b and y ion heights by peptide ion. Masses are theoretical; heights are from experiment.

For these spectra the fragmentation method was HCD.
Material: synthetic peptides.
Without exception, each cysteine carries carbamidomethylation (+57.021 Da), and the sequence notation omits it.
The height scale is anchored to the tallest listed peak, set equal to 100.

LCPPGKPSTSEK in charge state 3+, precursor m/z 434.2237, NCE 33
147.11 18 y1
274.12 25 b2
324.66 4 y6^2
465.75 66 y9^2
514.27 100 y10^2
551.27 5 y5
594.29 4 y11^2
648.32 42 y6
833.44 13 y8
930.49 29 y9

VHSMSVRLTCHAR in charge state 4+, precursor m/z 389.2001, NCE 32
175.12 32 y1
192.11 9 y3^2
237.13 22 b2
246.16 34 y2
272.13 3 y4^2
322.65 2 y5^2
324.17 3 b3
338.19 2 y8^3
367.20 2 y9^3
379.19 3 y6^2
383.21 18 y3
399.21 2 b7^2
410.88 3 y10^3
439.89 2 y11^3
457.24 5 y7^2
485.57 8 y12^3
506.78 11 y8^2
543.25 7 y4
550.29 100 y9^2
586.29 2 b10^2
615.81 22 y10^2
644.29 7 y5
659.33 28 y11^2
757.38 7 y6

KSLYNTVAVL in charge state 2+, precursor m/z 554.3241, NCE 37
132.10 100 y1
231.17 52 y2
303.67 4 b5^2
329.22 12 b3
354.19 19 b6^2
492.28 18 b4
606.32 33 b5
707.37 96 b6
779.43 9 y7
806.44 46 b7
877.48 57 b8
976.55 3 b9

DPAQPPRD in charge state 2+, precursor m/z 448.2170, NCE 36
213.09 32 b2
284.12 31 b3
290.15 7 y2
387.20 15 y3
412.18 3 b4
484.25 100 y4
612.31 23 y5
683.35 41 y6

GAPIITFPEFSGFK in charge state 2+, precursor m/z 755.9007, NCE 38
129.07 12 b2
147.11 45 y1
226.12 58 b3
294.18 18 y2
339.20 26 b4
351.20 26 y3
438.23 39 y4
585.30 38 y5
714.35 10 y6
811.40 100 y7
958.47 23 y8
1059.51 36 y9
1172.60 29 y10

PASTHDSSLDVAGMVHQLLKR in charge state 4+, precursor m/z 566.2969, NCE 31
169.10 7 b2
175.12 16 y1
247.62 12 b5^2
303.21 3 y2
305.14 25 b6^2
348.65 19 b7^2
384.89 3 y10^3
392.17 19 b8^2
397.75 15 y6^2
416.30 4 y3
447.29 10 y7^2
448.71 8 b9^2
506.22 58 b10^2
512.81 8 y8^2
529.38 8 y4
541.32 50 y9^2
555.76 7 b11^2
576.84 100 y10^2
591.28 3 b12^2
609.26 5 b6
619.79 5 b13^2
626.37 30 y11^2
636.00 12 y17^3
657.44 17 y5
683.88 64 y12^2
698.70 24 y19^3
722.38 33 y20^3
740.43 20 y13^2
783.33 12 b8
783.94 13 y14^2
794.50 18 y6
827.46 13 y15^2
884.97 7 y16^2
1011.44 18 b10
1152.67 5 y10

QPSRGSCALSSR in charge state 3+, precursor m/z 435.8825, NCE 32
175.12 37 y1
226.12 6 b2
231.64 3 y4^2
262.15 11 y2
349.18 100 y3
462.27 80 y4
497.25 7 y9^2
522.75 3 b10^2
526.27 4 b5
533.30 50 y5
540.76 30 y10^2
566.26 4 b11^2
589.29 23 y11^2
613.31 6 b6
693.33 13 y6
780.37 3 y7
837.39 6 y8

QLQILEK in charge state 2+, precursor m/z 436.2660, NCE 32
147.11 100 y1
242.15 37 b2
276.16 76 y2
315.69 1 y5^2
370.21 6 b3
372.24 1 y6^2
389.24 100 y3
483.29 3 b4
502.32 65 y4
596.38 1 b5
630.38 43 y5
725.42 4 b6
743.47 12 y6

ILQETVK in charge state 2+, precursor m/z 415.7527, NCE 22
147.11 2 y1
227.18 28 b2
246.18 1 y2
302.67 2 y5^2
347.23 2 y3
355.23 2 b3
359.21 6 y6^2
476.27 9 y4
484.28 1 b4
585.32 1 b5
604.33 100 y5
684.39 1 b6
717.41 52 y6